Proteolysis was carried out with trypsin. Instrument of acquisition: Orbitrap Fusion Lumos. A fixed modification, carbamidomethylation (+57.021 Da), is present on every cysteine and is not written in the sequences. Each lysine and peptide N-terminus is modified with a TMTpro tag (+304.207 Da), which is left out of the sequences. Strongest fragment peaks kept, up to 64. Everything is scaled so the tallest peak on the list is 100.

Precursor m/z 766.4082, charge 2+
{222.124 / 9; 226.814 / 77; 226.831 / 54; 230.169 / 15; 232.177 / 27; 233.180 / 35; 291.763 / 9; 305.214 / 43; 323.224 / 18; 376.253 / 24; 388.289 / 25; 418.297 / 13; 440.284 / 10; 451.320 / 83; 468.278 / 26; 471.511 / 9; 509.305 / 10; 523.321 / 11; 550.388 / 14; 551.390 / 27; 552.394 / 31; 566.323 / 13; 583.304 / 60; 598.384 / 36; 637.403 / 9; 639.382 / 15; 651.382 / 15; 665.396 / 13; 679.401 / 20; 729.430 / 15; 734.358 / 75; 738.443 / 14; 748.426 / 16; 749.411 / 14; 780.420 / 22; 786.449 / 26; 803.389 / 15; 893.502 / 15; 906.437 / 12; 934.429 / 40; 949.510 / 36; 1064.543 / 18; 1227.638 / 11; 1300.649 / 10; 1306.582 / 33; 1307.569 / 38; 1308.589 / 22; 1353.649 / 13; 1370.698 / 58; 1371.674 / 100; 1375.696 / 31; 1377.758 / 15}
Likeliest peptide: YDYGMFK
Match confidence: very high
Theoretical neutral mass: 1530.8038 Da | Precursor error: -1.3 ppm | Backbone bonds with an ion: 6 of 6 | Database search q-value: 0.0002 | Measured neutral mass: 1530.802 Da | Stretches of unproven order: none
Peaks accounted for: 451.320 y1; 583.304 b2; 305.214 cleaved tag; 934.429 b5; 949.510 y5; 598.384 y2; 468.278 b1; 786.449 y4; 1064.543 y6; 803.389 b4; 729.430 y3; 906.437 a5; 440.284 a1